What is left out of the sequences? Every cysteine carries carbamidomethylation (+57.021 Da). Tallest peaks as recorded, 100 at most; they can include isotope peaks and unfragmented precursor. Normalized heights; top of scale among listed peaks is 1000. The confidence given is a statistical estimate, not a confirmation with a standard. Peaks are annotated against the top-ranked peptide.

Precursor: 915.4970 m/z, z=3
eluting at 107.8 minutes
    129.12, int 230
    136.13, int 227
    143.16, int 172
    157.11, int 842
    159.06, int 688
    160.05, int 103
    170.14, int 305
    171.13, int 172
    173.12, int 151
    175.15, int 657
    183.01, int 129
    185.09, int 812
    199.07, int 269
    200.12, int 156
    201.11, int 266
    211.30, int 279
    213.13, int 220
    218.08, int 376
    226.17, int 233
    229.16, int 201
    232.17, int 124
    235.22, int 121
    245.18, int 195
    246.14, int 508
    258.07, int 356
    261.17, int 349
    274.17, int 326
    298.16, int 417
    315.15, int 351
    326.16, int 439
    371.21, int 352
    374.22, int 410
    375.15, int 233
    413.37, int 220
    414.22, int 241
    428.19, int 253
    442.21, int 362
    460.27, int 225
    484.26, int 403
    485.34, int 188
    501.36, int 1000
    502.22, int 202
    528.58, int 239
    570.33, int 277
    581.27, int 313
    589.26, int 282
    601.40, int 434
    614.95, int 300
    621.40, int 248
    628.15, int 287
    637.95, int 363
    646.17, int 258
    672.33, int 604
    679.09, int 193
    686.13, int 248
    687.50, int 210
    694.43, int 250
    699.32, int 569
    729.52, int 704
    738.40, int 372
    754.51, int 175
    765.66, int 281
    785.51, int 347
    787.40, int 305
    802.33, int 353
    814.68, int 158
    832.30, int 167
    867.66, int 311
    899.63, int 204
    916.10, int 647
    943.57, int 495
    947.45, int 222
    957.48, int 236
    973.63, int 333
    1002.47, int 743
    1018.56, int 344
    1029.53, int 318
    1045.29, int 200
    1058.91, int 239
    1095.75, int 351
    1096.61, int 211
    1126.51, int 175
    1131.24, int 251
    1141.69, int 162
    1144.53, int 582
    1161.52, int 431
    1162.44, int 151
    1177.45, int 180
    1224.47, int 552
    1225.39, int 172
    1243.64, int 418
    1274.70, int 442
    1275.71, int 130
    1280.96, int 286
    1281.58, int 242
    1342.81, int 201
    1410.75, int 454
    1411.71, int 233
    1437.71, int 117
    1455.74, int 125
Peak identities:
- 175.15: y1
- 232.17: y2
- 601.40: y7
- 672.33: y8
- 785.51: y9
- 957.48: y11
- 1141.69: y13
- 1410.75: y16
- 832.30: y18^2
- 867.66: y19^2
- 973.63: y21^2
- 1095.75: y23^2
- 1131.24: y24^2
- 754.51: y24^3
- 1224.47: y26^2
- 1280.96: y27^2
- 185.09: b2
- 298.16: b3
- 484.26: b5
- 802.33: b16^2
- 157.11: a2 or y1-H2O
- 1411.71: y16 iso1
Putative peptide: AILDAAMLVLADHPTAALGDIAAAAGVGR
Chance of being right: 0.99
Elemental formula: C120H202N34O37S
Error: +0.0 ppm
Explained intensity: 27%
Backbone bonds with an ion: 15 of 28

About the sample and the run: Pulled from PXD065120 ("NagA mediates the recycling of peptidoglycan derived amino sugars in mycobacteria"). The sample is from Mycolicibacterium smegmatis. Sample details: material: whole cells; medium: Middlebrook 7H9; time: mid-exponential phase (OD600 0.8); genotype: wild type. Proteolytic enzyme: trypsin. The measurements were made on Orbitrap Fusion. The fragment scans are low resolution (about ±0.5 m/z).